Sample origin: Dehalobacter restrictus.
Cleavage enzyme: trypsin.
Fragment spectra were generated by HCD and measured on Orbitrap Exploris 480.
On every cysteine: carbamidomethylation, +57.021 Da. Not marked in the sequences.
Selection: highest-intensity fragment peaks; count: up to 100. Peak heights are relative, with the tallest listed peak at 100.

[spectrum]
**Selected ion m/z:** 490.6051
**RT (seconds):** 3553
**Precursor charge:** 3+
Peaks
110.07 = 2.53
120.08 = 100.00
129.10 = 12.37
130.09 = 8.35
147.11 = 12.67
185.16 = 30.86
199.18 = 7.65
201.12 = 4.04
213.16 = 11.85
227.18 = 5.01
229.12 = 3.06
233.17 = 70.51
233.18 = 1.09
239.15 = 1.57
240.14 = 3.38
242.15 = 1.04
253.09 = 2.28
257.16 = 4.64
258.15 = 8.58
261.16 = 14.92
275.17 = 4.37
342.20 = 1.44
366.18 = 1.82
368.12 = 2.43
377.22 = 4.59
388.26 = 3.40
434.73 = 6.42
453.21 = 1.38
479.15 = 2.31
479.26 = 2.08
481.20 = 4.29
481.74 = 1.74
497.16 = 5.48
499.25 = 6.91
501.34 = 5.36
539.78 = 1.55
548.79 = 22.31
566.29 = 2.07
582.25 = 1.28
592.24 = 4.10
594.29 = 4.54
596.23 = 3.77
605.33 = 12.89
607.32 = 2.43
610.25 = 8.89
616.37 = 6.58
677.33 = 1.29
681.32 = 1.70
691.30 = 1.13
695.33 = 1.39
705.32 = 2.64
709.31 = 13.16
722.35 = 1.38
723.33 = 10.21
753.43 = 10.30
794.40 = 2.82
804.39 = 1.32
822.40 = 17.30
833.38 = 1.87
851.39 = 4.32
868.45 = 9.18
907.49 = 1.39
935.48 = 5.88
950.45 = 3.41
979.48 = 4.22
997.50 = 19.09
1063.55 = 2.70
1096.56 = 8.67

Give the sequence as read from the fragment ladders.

Precursor at m/z 490.6051 and 3+, hence neutral mass 1468.793 Da.

y series, reading in from the C-terminus, initial value water plus a proton (19.018):
y1 147.11: +128.09 = K
y2 275.17: +128.06 = Q
y3 388.26: +113.09 = L/I
y4 501.34: +113.08 = L/I
y5 616.37: +115.03 = D
y6 753.43: +137.06 = H
y7 868.45: +115.02 = D
y8 997.50: +129.05 = E
y9 1096.56: +99.06 = V
Remaining mass between the last y ion and MH+: 373.24 = residues left unassigned

Partial sequence: [gap 373.24]VEDHDLLQK. I and L are not distinguished.

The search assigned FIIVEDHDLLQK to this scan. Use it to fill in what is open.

- FII: calculated 373.237, observed 373.24
The whole peptide comes to 1468.793 Da, against 1468.793 measured.

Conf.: 99%
Peak annotations: 110.07 -> immonium H, 120.08 -> immonium F, 129.10 -> y1-H2O+, 130.09 -> y1-NH3+, 147.11 -> y1+, 185.16 -> int IV-CO, 199.18 -> int II-CO, 201.12 -> int VE-CO, 213.16 -> int IV, 227.18 -> int II, 229.12 -> int VE, 233.17 -> a2+, 242.15 -> int LQ, 253.09 -> int DH, 257.16 -> y2-H2O+, 258.15 -> y2-NH3+, 261.16 -> b2+, 275.17 -> y2+, 342.20 -> int IVE, 366.18 -> int HDL, 368.12 -> int DHD, 377.22 -> y6++, 388.26 -> y3+, 434.73 -> y7++, 479.26 -> int HDLL, 481.20 -> int VEDH, 497.16 -> int EDHD, 499.25 -> y8++, 501.34 -> y4+, 539.78 -> y9-H2O++, 548.79 -> y9++, 605.33 -> y10++, 616.37 -> y5+, 753.43 -> y6+, 868.45 -> y7+, 979.48 -> y8-H2O+, 997.50 -> y8+, 1096.56 -> y9+